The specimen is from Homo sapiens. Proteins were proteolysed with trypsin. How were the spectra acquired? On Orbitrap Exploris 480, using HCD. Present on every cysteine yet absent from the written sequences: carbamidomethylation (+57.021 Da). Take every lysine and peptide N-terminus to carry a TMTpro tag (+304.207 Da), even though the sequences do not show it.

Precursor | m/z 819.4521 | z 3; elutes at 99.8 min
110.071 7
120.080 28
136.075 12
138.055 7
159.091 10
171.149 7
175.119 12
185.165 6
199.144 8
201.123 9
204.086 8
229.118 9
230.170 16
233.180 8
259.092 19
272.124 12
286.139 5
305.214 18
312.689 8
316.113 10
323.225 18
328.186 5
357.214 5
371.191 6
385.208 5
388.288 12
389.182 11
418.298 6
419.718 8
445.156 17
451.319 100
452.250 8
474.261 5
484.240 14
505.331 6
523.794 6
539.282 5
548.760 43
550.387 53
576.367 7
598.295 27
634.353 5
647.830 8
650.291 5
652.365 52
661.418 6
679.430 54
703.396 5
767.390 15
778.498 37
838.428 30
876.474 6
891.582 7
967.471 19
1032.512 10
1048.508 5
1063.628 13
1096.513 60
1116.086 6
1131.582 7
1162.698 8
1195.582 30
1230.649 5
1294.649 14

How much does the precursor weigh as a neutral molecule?
A neutral mass of 2455.334 Da follows from (m/z − 1.00728) × 3.

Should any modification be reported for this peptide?
Yes, it has oxidation on M1 and deamidation on N4.

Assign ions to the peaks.
451.319 -> y1; 550.387 -> y2; 679.430 -> y3; 778.498 -> y4; 891.582 -> y5; 1063.628 -> y7; 1162.698 -> y8; 452.250 -> b1; 539.282 -> b2; 652.365 -> b3; 767.390 -> b4; 838.428 -> b5; 967.471 -> b6; 1096.513 -> b7; 1195.582 -> b8; 1294.649 -> b9; 661.418 -> y3-H2O; 634.353 -> b3-H2O; 703.396 -> b4-CH4SO; 1032.512 -> b7-CH4SO; 1131.582 -> b8-CH4SO; 1230.649 -> b9-CH4SO; 171.149 -> internal-VV-CO; 199.144 -> internal-VV; 201.123 -> internal-SI; 229.118 -> internal-IN(deam); 259.092 -> internal-EE; 272.124 -> internal-VGD; 286.139 -> internal-GDL; 316.113 -> internal-N(deam)AE; 328.186 -> internal-EVV; 371.191 -> internal-VVGD; 385.208 -> internal-VGDL; 445.156 -> internal-N(deam)AEE; 305.214 -> tag ion

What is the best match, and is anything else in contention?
{"M(ox)SIN(deam)AEEVVVGDLVEVK": "high"}

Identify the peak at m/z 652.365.
m/z 652.365 is labelled b3, which refers to the first 3 residues (MSI), charge 1+.

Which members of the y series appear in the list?
y1, y2, y3, y4, y5, y7 and y8.

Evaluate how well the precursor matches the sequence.
Theoretical m/z = 819.4532, thus error = -1.3 ppm.